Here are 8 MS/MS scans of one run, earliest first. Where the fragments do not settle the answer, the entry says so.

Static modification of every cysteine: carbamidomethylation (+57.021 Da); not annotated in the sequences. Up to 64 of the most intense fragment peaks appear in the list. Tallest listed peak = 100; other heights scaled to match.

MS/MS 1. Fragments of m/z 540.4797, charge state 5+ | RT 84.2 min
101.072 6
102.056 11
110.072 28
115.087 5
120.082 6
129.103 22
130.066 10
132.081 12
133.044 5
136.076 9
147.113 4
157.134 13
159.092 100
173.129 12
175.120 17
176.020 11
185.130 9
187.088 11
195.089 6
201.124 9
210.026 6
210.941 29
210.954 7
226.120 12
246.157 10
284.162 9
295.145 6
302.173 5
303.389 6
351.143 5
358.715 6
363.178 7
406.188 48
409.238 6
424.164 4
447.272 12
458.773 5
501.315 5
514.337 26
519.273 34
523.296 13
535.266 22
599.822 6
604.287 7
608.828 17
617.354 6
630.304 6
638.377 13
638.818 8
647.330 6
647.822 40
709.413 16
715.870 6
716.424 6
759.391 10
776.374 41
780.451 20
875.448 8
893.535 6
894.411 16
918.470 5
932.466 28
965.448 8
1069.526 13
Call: KTHHLVTVENGWPQHGVGAEICAR picked at isotope +2
Reliability: confident, 99%
Modifications: only the fixed ones | Chemical formula: C117H182N38O34S
Assigned peaks: 175.120 y1, 246.157 y2, 406.188 y3, 519.273 y4, 776.374 y7, 875.448 y8, 932.466 y9, 1069.526 y10, 535.266 y10++, 647.822 y12++, 617.354 b5, 716.424 b6, 358.715 b6++, 409.238 b7++, 458.773 b8++, 523.296 b9++, 608.828 b11++, 630.304 y5-H2O, 638.818 y12-H2O++, 599.822 b11-H2O++, 173.129 int(VT-CO), 195.089 int(HG), 201.124 int(VT), 226.120 int(PQ), 363.178 int(PQH), 101.072 immonium Q, 102.056 immonium E, 110.072 immonium H, 133.044 immonium C(cam), 159.092 immonium W

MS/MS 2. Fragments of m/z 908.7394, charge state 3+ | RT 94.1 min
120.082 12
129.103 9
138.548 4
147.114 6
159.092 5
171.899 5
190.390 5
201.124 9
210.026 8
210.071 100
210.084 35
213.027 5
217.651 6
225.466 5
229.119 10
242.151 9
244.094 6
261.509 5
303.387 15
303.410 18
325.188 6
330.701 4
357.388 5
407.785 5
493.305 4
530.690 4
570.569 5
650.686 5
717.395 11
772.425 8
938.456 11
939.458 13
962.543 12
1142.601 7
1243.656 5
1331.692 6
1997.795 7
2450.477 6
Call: DQGHCGSCWAFSSTGALEGQHFRK picked at isotope +1
Reliability: tentative, 60%
Assigned peaks: 147.114 y1, 772.425 y6, 1142.601 y10, 1243.656 y11, 244.094 b2, 129.103 y1-H2O, 120.082 immonium F, 159.092 immonium W

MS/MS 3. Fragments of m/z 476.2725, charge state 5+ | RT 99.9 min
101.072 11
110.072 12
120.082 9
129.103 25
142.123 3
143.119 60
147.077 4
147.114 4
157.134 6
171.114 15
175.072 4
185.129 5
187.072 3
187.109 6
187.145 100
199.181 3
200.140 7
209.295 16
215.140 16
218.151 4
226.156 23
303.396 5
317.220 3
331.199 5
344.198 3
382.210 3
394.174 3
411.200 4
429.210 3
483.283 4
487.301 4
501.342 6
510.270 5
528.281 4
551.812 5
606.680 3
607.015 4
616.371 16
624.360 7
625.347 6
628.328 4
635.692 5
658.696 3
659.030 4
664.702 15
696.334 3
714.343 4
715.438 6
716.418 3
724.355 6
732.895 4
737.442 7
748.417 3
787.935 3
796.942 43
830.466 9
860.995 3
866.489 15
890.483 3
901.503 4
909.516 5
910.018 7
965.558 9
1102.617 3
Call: TLAVSSPKPFVFHVELHRPSK picked at isotope +1
Reliability: confident, 99%
Modifications: none | Chemical formula: C111H174N30O28
Assigned peaks: 147.114 y1, 331.199 y3, 487.301 y4, 624.360 y5, 737.442 y6, 866.489 y7, 965.558 y8, 483.283 y8++, 1102.617 y9, 551.812 y9++, 625.347 y10++, 748.417 y12++, 796.942 y13++, 860.995 y14++, 909.516 y15++, 606.680 y15+++, 635.692 y16+++, 664.702 y17+++, 215.140 b2, 129.103 y1-H2O, 787.935 y13-H2O++, 187.145 a2, 143.119 int(AV-CO), 147.077 int(SS-CO), 157.134 int(LA-CO), 171.114 int(AV), 175.072 int(SS), 185.129 int(LA), 187.109 int(VS), 226.156 int(PK), 344.198 int(PFV), 628.328 int(PFVFH), 716.418 int(PKPFVF), 110.072 immonium H, 120.082 immonium F, 607.015 y15+++ M+1, 910.018 y15++ M+1

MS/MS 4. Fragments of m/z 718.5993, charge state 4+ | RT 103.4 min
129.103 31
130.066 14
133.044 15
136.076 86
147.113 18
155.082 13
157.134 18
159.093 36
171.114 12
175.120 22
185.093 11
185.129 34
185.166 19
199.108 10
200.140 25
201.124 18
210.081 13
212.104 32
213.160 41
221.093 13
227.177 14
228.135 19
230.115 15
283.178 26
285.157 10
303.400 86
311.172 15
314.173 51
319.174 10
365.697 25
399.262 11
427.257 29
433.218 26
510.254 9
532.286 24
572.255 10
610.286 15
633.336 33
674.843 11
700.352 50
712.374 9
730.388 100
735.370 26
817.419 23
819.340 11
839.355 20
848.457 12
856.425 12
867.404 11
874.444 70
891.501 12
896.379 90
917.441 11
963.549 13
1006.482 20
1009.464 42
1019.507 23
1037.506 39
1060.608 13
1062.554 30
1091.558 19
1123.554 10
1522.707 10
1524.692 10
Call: YKDHQFTVTTDWPGGVYGSPTVNGSR picked at isotope +2
Reliability: fairly confident, 90%
Modifications: none | Chemical formula: C128H185N35O41
Assigned peaks: 175.120 y1, 319.174 y3, 433.218 y4, 532.286 y5, 633.336 y6, 730.388 y7, 365.697 y7++, 817.419 y8, 874.444 y9, 1037.506 y10, 1019.507 b8, 510.254 b8++, 1522.707 b12, 867.404 b15++, 712.374 y7-H2O, 856.425 y9-H2O, 212.104 int(PGG), 311.172 int(PGGV), 136.076 immonium Y, 159.093 immonium W

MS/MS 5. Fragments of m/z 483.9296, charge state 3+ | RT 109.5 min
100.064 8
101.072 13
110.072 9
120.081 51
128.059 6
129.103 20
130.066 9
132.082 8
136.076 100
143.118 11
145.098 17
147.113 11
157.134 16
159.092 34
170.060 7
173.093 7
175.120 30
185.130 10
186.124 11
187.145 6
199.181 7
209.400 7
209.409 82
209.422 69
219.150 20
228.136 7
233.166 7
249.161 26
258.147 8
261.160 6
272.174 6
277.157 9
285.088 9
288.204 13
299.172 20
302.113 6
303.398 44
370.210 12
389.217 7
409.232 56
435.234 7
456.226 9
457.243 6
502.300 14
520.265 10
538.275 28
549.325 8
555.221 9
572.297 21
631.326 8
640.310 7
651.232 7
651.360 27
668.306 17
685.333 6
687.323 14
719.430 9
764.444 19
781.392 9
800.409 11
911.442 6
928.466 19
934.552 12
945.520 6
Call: WDNVGLLIEPHR picked at isotope +1
Reliability: confident, 99%
Modifications: none | Chemical formula: C66H101N19O18
Assigned peaks: 175.120 y1, 409.232 y3, 538.275 y4, 651.360 y5, 764.444 y6, 934.552 y8, 302.113 b2, 685.333 b6, 520.265 y4-H2O, 555.221 b5-NH3, 668.306 b6-NH3, 781.392 b7-NH3, 110.072 immonium H, 159.092 immonium W

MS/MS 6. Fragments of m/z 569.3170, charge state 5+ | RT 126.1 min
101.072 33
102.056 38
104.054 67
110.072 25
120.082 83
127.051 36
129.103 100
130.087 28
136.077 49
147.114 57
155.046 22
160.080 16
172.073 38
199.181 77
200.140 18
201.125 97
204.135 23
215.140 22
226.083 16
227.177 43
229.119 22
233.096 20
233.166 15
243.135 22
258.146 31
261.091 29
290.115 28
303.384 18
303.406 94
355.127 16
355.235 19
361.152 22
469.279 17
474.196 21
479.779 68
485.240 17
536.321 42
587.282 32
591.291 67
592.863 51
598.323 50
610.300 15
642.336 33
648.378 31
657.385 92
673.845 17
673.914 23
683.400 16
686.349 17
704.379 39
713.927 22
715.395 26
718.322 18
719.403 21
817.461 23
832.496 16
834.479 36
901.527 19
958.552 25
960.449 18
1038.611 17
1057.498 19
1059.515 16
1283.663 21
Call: LLQNEVLSRDDMIELLGPRPFKEK picked at isotope +2
Reliability: confident, 99%
Modifications: none | Chemical formula: C126H210N34O38S
Assigned peaks: 147.114 y1, 648.378 y5, 901.527 y7, 958.552 y8, 479.779 y8++, 536.321 y9++, 592.863 y10++, 657.385 y11++, 713.927 y12++, 715.395 y18+++, 227.177 b2, 355.235 b3, 469.279 b4, 598.323 b5, 1283.663 b11, 642.336 b11++, 129.103 y1-H2O, 130.087 y1-NH3, 258.146 y2-H2O, 199.181 a2, 201.125 int(LS), 215.140 int(IE-CO), 229.119 int(EV), 243.135 int(IE), 474.196 int(SRDD), 485.240 int(LQNE), 101.072 immonium Q, 102.056 immonium E, 104.054 immonium M, 120.082 immonium F

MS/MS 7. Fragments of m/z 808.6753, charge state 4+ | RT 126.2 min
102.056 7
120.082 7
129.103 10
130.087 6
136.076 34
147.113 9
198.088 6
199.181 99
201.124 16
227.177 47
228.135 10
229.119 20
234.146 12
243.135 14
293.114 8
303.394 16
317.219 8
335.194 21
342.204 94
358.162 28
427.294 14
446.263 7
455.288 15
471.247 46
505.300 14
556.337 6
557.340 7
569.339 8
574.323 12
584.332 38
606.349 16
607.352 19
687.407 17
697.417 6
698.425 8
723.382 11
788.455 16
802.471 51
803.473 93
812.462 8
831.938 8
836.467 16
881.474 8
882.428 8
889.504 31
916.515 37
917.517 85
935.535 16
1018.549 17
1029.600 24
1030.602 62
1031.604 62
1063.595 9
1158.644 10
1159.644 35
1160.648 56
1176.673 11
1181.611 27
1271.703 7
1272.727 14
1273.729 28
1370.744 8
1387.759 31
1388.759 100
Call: IGTHSNLIVQLCKEAVN(+0.98)TAYETTLQEGLK
Reliability: tentative, 60%
Not ruled out: IGTHSNLIVQLCKEAVNTAYETTLQEGLK picked at isotope +1 - doubtful, 30%
Assigned peaks under the best match: 147.113 y1, 317.219 y3, 446.263 y4, 574.323 y5, 687.407 y6, 788.455 y7, 889.504 y8, 1018.549 y9, 1181.611 y10, 723.382 b7, 836.467 b8, 935.535 b9, 1063.595 b10, 1176.673 b11, 129.103 y1-H2O, 130.087 y1-NH3, 917.517 b9-H2O, 1159.644 b11-NH3, 102.056 immonium E, 136.076 immonium Y

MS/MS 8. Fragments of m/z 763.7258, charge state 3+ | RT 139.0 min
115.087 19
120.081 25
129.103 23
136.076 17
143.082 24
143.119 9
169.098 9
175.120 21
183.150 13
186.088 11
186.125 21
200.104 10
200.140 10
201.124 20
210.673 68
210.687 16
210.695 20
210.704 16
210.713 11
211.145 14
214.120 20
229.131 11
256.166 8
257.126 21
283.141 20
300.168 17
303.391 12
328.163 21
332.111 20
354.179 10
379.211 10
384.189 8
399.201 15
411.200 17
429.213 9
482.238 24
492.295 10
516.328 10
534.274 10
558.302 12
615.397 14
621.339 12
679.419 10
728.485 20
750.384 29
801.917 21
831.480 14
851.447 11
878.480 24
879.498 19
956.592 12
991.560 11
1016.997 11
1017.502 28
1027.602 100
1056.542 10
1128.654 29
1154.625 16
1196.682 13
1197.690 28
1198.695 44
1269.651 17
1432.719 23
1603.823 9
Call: AALSEDVGLYDYLKEEIGFR picked at isotope +1
Reliability: confident, 99%
Modifications: none | Chemical formula: C104H158N24O34
Assigned peaks: 175.120 y1, 379.211 y3, 492.295 y4, 621.339 y5, 750.384 y6, 878.480 y7, 991.560 y8, 1154.625 y9, 1269.651 y10, 1432.719 y11, 801.917 y13++, 851.447 y14++, 1016.997 y17++, 143.082 b2, 256.166 b3, 115.087 a2, 332.111 int(SED), 120.081 immonium F, 136.076 immonium Y, 1017.502 y17++ M+1

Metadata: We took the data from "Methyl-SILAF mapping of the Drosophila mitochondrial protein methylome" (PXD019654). The specimen is from Drosophila melanogaster. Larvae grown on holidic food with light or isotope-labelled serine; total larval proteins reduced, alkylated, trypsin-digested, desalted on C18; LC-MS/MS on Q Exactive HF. The peptides come from proteins digested with trypsin. The experiment used HCD for fragmentation.